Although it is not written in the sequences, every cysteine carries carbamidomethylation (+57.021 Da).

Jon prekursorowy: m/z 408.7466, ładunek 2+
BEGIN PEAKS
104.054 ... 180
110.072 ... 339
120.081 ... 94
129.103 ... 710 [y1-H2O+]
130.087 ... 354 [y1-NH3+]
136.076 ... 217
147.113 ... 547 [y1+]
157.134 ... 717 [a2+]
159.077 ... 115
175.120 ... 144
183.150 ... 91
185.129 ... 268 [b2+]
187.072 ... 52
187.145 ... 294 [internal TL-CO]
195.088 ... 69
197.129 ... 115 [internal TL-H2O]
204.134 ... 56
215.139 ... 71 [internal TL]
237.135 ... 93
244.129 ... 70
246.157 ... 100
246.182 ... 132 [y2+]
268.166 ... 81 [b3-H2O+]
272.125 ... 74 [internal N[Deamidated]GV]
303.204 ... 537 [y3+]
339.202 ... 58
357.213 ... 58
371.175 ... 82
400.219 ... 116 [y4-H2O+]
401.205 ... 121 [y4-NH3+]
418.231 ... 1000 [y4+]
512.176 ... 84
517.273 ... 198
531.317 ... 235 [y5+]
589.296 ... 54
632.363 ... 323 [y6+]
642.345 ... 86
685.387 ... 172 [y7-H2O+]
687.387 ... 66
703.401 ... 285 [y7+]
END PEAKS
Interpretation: LATLN[Deamidated]GVK, 99%
PTMs: deamidation on N5
Elemental formula: C36H65N9O12
Precursor error: +4.1 ppm
Matched intensity: 73%
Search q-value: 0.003
Observed mass: 815.479 Da
Order not shown by the fragments: none

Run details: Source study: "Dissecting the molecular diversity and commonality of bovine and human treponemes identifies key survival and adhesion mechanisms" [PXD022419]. Sample conditions: material: cell pellet. For digestion, trypsin was used. Data acquired on Q Exactive.